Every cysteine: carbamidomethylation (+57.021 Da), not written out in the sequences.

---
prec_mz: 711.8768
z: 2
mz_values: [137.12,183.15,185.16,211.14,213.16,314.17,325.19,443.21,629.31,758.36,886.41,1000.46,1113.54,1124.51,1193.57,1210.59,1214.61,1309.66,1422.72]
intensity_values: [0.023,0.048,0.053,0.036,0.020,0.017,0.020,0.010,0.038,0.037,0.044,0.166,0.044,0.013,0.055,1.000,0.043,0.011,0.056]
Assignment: LVPLNQESVEER[Label:13C(6)15N(4)]
P(correct): 99%
Elemental formula: C54[13C]6H101N13[15N]4O22; Calculated monoisotopic mass: 1421.7390 Da; Precursor error: +0.0 ppm; Cleavages seen: 9 of 11; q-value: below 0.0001; Taxon: Homo sapiens; Residues whose order the peaks leave open: S8-V9, E11-R12
Fragment assignments: {"314.17": "y2", "443.21": "y3", "629.31": "y5", "758.36": "y6", "886.41": "y7", "1000.46": "y8", "1113.54": "y9", "1210.59": "y10", "1309.66": "y11", "213.16": "b2", "1193.57": "y10-NH3", "185.16": "a2", "183.15": "internal PL-CO", "211.14": "internal PL", "325.19": "internal PLN"}

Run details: In terms of species, the sample is from Homo sapiens. Experimental condition: strain: Jurkat T cells with heavy-labelled Raji B cells; material: PD-1-OST affinity-purified complexes from cell lysate; extract: Strep-Tactin affinity purification. Proteins were proteolysed with trypsin. Data were collected on Orbitrap Fusion Lumos. These are deconvoluted peaks, so an ion of higher charge, the precursor included, can appear at its 1+ m/z.